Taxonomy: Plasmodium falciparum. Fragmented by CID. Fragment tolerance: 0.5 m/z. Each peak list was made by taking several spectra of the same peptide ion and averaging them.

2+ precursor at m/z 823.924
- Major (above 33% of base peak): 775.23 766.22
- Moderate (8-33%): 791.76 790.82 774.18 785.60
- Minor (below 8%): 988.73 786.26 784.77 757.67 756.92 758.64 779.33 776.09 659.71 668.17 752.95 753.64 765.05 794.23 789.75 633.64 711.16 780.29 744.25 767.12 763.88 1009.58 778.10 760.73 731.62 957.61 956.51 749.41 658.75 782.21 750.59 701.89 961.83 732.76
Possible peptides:
- LTS[Phospho]KKFLEEKESK [75%]
- LT[Phospho]SKKFLEEKESK [25%]
What each peak is for the leading candidate: y6 (749.41) | b6 (785.60) | precursor-H3PO4++ (775.23)